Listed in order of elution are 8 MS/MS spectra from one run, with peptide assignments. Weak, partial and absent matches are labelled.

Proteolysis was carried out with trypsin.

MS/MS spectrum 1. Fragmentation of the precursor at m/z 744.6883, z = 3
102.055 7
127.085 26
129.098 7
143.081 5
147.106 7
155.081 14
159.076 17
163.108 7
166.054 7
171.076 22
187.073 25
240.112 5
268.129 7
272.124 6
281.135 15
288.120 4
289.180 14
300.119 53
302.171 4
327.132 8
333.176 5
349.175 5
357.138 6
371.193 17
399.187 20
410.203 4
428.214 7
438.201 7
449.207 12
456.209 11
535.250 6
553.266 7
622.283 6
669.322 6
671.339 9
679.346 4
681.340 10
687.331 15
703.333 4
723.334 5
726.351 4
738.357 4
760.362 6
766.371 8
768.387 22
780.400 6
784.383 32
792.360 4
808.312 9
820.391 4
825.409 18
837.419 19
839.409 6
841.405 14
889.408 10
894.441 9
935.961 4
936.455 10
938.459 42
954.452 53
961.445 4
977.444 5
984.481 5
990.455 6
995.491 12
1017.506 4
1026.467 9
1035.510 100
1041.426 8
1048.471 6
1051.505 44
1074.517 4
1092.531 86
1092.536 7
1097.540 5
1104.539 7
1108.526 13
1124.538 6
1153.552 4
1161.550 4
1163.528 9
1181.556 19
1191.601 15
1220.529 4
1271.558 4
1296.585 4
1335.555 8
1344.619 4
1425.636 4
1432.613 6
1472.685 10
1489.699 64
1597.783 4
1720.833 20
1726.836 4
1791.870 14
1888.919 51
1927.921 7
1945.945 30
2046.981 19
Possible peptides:
#1 GETGPAGRP[Oxidation]GEVGPP[Oxidation]GPP[Oxidation]GP[Oxidation]AGEK (0.35)
#2 something else (0.65)
Annotation: 102.055 is immonium E, 159.076 is a2, 187.073 is b2, 268.129 is internal GPP[Oxidation], 288.120 is b3, 300.119 is internal P[Oxidation]GE, 327.132 is b4-H2O, 333.176 is y3, 399.187 is internal P[Oxidation]GEV, 438.201 is internal P[Oxidation]GPP[Oxidation]G, 456.209 is internal P[Oxidation]GEVG, 535.250 is internal PP[Oxidation]GPP[Oxidation]G, 553.266 is internal P[Oxidation]GEVGP, 669.322 is y7-H2O, 687.331 is y7, 726.351 is b8, 766.371 is y8-H2O, 784.383 is y8, 841.405 is y9, 954.452 is y10, 1051.505 is y11, 1108.526 is y12, 1124.538 is b12, 1181.556 is b13, 1927.921 is y21-NH3

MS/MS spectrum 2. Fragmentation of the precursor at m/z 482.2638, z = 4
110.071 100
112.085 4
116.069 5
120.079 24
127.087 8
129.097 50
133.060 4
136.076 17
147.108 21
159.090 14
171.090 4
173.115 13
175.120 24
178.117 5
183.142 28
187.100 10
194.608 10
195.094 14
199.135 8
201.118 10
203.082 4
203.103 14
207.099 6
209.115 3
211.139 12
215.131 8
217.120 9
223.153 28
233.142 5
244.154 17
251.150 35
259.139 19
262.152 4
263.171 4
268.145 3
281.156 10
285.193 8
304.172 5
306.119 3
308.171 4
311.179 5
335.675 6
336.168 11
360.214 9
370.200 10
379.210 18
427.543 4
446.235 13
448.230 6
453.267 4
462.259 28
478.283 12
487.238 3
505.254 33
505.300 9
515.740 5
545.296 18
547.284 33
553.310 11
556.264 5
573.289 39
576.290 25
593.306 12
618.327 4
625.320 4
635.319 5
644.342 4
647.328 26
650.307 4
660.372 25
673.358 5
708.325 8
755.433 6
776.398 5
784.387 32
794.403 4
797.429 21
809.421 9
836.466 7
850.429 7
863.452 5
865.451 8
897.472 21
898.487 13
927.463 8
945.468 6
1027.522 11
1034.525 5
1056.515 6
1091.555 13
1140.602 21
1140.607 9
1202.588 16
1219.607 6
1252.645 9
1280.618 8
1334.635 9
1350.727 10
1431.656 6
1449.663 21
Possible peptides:
#1 HLHGQPILETHLTAAER selected as M+3 (0.99)
Theoretical neutral mass: 1922.0122 Da; Explained intensity: 36%; Backbone bonds with an ion: 11 of 16; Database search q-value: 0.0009
Annotation: 110.071 is immonium H, 175.120 is y1, 194.608 is b3 2+, 223.153 is a2, 233.142 is b2-H2O, 251.150 is b2, 308.171 is internal LHG, 335.675 is b6 2+, 360.214 is a3, 370.200 is b3-H2O, 446.235 is y4, 505.254 is y9-H2O 2+, 545.296 is a5, 547.284 is y5, 556.264 is b5-NH3, 573.289 is b5, 660.372 is y6, 797.429 is y7, 1027.522 is y9, 1140.602 is y10, 1350.727 is y12

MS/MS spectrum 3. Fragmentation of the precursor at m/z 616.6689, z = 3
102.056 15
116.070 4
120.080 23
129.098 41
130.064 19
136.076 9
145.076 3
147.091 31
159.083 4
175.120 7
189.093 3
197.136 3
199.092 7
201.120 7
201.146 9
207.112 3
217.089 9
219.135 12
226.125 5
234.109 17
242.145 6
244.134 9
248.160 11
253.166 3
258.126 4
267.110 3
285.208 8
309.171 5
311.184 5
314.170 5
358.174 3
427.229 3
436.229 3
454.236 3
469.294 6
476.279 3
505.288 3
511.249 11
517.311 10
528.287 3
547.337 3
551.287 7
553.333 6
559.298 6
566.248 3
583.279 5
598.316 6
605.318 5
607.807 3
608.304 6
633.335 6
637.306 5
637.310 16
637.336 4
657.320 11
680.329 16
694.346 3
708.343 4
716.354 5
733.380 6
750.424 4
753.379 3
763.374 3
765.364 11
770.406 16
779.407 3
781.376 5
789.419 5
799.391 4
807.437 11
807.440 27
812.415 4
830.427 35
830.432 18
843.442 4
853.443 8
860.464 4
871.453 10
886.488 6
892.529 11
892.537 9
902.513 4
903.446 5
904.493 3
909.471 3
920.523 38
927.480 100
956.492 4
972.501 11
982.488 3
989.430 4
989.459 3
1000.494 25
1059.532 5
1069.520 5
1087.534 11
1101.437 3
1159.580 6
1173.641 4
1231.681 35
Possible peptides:
#1 KLEHELGIPPQEVETK selected as M+1 (0.99)
Theoretical neutral mass: 1845.9836 Da; Explained intensity: 31%; Backbone bonds with an ion: 9 of 15; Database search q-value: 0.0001
Annotation: 102.056 is immonium E, 116.070 is y2-NH3 2+, 248.160 is y2, 476.279 is y4, 551.287 is internal PPQEV, 583.279 is internal PQEVE, 605.318 is y5, 637.336 is b5, 680.329 is internal PPQEVE, 716.354 is y6-NH3, 733.380 is y6, 750.424 is b6, 789.419 is b7-H2O, 807.437 is b7, 812.415 is y7-H2O, 830.427 is y7, 892.529 is a8, 902.513 is b8-H2O, 909.471 is y8-H2O, 920.523 is b8, 927.480 is y8

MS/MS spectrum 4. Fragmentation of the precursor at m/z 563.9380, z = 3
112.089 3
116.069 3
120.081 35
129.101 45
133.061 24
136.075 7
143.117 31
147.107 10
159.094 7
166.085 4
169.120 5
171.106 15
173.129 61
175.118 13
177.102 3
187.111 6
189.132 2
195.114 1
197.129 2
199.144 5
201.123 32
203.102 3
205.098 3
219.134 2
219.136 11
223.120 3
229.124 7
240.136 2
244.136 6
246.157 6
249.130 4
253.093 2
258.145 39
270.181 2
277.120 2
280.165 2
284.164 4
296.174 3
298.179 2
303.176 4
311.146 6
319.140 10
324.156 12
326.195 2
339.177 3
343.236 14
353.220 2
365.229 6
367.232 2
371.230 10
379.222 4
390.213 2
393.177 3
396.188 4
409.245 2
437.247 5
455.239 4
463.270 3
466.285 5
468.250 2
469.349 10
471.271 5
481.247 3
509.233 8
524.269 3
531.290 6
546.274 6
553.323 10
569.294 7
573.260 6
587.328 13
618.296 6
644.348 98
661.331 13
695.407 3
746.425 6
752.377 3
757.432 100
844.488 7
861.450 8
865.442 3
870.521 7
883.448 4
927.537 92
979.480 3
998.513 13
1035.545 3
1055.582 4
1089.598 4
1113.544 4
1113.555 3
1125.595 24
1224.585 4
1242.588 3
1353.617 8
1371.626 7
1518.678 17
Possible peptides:
#1 AVFEEDHDEMVIVR selected as M+1 (0.85)
#2 something else (0.15)
Theoretical neutral mass: 1687.7876 Da; Explained intensity: 15%; Backbone bonds with an ion: 8 of 13; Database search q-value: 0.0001
Annotation: 112.089 is immonium R-NH3, 120.081 is immonium F, 143.117 is a2, 175.118 is y1, 746.425 is y6, 861.450 is y7, 998.513 is y8, 1113.544 is y9, 1224.585 is y10-H2O, 1242.588 is y10, 1353.617 is y11-H2O, 1371.626 is y11, 1518.678 is y12

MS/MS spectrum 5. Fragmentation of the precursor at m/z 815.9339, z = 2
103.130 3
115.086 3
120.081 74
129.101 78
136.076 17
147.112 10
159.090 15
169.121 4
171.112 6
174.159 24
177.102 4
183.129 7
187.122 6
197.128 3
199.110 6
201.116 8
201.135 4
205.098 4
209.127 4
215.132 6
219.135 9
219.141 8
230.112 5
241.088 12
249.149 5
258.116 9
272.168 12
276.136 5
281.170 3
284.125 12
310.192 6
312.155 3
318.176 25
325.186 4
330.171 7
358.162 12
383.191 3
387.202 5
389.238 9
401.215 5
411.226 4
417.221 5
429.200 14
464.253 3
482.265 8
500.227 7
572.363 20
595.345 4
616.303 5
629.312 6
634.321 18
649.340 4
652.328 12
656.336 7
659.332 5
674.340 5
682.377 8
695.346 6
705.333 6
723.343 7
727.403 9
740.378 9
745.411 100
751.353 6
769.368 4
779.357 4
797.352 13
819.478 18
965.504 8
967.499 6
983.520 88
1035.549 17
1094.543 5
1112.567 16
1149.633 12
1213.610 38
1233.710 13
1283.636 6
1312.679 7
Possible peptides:
#1 LGFVTEPGFSLATYK selected as M+1 (0.99)
Theoretical neutral mass: 1628.8450 Da; Explained intensity: 42%; Backbone bonds with an ion: 10 of 14; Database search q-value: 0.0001
Annotation: 120.081 is immonium F, 129.101 is y1-H2O, 136.076 is immonium Y, 147.112 is y1, 171.112 is b2, 284.125 is internal EPG, 318.176 is b3, 411.226 is y3, 464.253 is y4-H2O, 482.265 is y4, 595.345 is y5, 682.377 is y6, 965.504 is y9-H2O, 983.520 is y9, 1094.543 is y10-H2O, 1112.567 is y10, 1213.610 is y11, 1312.679 is y12

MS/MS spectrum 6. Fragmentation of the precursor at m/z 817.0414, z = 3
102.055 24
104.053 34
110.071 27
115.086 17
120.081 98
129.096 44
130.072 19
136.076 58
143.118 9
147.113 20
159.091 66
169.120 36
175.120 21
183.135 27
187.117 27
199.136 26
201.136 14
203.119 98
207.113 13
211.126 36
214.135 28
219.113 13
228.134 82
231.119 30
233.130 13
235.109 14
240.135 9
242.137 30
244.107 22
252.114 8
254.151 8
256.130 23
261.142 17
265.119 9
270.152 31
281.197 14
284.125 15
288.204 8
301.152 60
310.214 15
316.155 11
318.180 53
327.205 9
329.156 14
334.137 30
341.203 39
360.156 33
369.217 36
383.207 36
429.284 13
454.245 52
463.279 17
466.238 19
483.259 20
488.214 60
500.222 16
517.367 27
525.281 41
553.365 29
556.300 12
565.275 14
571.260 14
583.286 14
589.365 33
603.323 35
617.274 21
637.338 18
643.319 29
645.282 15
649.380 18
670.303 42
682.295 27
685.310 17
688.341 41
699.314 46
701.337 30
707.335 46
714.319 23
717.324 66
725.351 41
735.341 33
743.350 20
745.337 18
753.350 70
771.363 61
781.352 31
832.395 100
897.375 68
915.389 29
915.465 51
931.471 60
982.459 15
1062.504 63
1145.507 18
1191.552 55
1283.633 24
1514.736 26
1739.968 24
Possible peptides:
#1 MVPFDQPENSLEMVNDWVNGK (0.99)
Theoretical neutral mass: 2448.1090 Da; Explained intensity: 35%; Backbone bonds with an ion: 10 of 20; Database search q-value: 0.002
Annotation: 102.055 is immonium E, 104.053 is immonium M, 120.081 is immonium F, 147.113 is y1, 159.091 is immonium W, 203.119 is a2, 231.119 is b2, 301.152 is y3-NH3, 318.180 is y3, 360.156 is internal PFD, 466.238 is y8 2+, 488.214 is internal PFDQ, 603.323 is y5, 670.303 is internal PENSLE, 701.337 is y6-NH3, 753.350 is y13 2+, 832.395 is y7, 931.471 is y8, 1062.504 is y9, 1145.507 is b10, 1191.552 is y10

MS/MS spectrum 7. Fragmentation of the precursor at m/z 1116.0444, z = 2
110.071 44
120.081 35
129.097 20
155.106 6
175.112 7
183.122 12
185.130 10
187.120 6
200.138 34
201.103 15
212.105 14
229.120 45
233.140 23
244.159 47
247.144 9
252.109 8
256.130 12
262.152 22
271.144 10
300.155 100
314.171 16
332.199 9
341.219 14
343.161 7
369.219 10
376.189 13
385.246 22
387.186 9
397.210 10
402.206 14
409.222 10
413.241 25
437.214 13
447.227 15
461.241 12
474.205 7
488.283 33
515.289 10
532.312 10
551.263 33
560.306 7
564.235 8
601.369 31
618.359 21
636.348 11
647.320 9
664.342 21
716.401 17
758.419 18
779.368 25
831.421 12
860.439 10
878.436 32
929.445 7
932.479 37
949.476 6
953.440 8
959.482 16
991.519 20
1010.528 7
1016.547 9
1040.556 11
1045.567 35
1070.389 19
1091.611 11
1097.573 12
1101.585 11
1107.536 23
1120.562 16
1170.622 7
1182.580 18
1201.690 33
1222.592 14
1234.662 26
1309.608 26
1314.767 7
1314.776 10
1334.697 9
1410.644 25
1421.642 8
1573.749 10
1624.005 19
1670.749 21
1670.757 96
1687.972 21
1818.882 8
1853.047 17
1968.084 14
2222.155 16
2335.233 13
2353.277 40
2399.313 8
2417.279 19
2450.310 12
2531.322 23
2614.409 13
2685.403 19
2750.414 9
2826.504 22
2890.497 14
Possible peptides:
#1 VEALFPYTSDFEDDLPFPK selected as M+1 (0.90)
Theoretical neutral mass: 2229.0518 Da; Explained intensity: 30%; Backbone bonds with an ion: 11 of 18; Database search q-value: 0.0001
Annotation: 120.081 is immonium F, 229.120 is b2, 300.155 is b3, 314.171 is internal EAL, 332.199 is internal ALF, 385.246 is a4, 413.241 is b4, 461.241 is internal EALF, 488.283 is y4, 532.312 is a5, 560.306 is b5, 601.369 is y5, 716.401 is y6, 831.421 is y7, 1107.536 is y9, 1309.608 is y11, 1410.644 is y12, 1670.757 is y14

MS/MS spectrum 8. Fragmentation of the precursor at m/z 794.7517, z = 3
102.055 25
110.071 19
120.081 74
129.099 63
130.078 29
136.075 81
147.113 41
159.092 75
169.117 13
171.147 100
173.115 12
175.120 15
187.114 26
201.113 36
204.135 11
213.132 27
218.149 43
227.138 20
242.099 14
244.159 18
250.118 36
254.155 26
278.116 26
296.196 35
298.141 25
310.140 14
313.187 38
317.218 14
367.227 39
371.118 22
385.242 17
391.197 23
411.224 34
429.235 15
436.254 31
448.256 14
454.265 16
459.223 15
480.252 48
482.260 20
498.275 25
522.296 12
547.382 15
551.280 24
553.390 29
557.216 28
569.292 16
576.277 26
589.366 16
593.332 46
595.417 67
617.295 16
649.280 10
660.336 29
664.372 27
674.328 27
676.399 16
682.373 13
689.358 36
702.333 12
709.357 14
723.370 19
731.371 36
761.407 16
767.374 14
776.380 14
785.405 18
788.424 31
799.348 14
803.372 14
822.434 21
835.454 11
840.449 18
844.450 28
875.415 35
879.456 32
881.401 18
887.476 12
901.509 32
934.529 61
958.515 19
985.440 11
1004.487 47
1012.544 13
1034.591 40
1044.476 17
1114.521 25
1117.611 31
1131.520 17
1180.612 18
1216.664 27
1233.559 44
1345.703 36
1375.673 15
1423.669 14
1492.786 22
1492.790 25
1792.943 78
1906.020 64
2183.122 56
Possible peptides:
#1 VVNYIN[Deamidated]SVFEVIKDESEVVAK (0.80)
#2 VVNYINSVFEVIKDESEVVAK selected as M+1 (0.05)
Annotation for the leading candidate: 102.055 is immonium E, 120.081 is immonium F, 136.075 is immonium Y, 147.113 is y1, 171.147 is a2, 218.149 is y2, 313.187 is b3, 317.218 is y3, 391.197 is internal NYI, 459.223 is b4-NH3, 761.407 is y7, 1117.611 is y10, 1216.664 is y11, 1345.703 is y12, 1492.790 is y13